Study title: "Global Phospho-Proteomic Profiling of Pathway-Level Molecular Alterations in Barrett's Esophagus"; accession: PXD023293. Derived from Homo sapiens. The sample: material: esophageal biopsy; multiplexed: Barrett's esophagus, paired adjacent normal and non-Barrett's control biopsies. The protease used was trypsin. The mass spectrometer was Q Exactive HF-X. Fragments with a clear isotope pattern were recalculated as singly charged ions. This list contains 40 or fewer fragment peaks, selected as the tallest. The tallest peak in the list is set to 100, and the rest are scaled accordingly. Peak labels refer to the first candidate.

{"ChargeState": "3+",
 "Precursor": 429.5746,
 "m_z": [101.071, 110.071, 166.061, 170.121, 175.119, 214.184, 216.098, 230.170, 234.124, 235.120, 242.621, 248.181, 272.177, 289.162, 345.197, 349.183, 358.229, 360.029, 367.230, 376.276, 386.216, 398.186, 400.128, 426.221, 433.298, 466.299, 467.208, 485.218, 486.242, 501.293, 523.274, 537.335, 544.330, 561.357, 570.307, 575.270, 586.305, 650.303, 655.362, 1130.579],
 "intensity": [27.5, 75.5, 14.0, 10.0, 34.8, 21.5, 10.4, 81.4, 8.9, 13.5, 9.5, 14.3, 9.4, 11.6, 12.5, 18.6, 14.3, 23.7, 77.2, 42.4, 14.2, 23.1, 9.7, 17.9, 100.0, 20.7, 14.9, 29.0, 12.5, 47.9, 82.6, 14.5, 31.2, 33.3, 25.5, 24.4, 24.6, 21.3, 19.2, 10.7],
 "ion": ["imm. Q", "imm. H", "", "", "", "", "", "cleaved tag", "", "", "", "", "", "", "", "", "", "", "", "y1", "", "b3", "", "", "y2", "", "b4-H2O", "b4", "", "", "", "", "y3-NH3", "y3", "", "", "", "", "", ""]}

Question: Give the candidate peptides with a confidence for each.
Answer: LHM(+15.99)SLQQGK(+229.16)
Reliability: very strong, 99%